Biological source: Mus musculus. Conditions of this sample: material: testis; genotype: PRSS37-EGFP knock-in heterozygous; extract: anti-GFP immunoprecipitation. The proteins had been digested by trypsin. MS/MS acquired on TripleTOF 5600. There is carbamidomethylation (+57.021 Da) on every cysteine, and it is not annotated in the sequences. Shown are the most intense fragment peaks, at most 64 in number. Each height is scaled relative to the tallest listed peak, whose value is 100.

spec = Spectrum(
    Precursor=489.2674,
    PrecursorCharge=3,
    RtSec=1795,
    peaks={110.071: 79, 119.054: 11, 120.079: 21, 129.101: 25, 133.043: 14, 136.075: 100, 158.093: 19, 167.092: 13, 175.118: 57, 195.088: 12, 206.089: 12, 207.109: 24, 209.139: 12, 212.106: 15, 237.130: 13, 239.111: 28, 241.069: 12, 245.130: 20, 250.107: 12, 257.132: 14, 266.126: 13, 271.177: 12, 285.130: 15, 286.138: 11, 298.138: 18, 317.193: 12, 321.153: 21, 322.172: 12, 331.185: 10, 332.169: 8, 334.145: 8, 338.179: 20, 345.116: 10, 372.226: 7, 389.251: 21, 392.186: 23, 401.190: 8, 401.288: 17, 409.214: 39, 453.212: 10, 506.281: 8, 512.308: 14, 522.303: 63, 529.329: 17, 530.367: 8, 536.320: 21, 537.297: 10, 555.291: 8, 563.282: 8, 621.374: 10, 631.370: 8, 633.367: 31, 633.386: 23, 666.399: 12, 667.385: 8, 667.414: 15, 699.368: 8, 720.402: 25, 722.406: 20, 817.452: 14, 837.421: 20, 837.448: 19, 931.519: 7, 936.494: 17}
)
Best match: YKTHVDTVLAYR (99%)
Modifications: none | Molecular formula: C67H104N18O19 | Theoretical neutral mass: 1464.7725 Da | Cleavages seen: 8 of 11 | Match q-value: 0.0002 | Species: Mus musculus | Observed mass: 1464.780 Da | Stretches of unproven order: Y1-T3, H4-V5
Peak assignments:
175.118 y1
338.179 y2
409.214 y3
522.303 y4
621.374 y5
722.406 y6
837.448 y7
537.297 y9 2+
158.093 y1-NH3
321.153 y2-NH3
392.186 y3-NH3
110.071 Imm-H
136.075 Imm-Y